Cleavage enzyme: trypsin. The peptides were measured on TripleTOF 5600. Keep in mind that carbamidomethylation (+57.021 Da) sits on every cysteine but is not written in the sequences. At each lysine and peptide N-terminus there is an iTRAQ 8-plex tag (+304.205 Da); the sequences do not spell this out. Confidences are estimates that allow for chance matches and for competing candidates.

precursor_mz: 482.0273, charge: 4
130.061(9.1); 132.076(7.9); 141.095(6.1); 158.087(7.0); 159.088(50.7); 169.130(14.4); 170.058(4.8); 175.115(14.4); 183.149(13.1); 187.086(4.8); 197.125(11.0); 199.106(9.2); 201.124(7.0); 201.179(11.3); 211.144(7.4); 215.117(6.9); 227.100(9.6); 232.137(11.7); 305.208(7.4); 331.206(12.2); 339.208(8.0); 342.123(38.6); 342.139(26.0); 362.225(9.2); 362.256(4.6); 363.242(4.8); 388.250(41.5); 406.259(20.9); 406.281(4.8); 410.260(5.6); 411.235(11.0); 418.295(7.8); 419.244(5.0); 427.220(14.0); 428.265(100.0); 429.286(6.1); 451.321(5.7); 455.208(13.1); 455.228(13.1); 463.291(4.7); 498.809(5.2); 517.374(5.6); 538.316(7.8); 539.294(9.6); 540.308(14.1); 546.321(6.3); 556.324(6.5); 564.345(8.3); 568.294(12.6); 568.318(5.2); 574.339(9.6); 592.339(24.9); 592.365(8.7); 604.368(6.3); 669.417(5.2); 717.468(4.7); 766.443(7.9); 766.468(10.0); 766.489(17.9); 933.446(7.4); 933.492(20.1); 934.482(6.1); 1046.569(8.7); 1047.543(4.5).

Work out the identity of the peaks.
232.14 (y2), 331.21 (y3), 428.27 (y4), 556.32 (y5), 669.42 (y6), 766.47 (y7), 406.26 (b1), 592.34 (b2), 933.45 (b5), 215.12 (y2-NH3), 411.24 (y4-NH3), 539.29 (y5-NH3), 574.34 (b2-H2O), 564.35 (a2), 568.29 (int PEDIL)

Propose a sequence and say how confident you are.
TWPEDILPLQPVGR, secure, 99%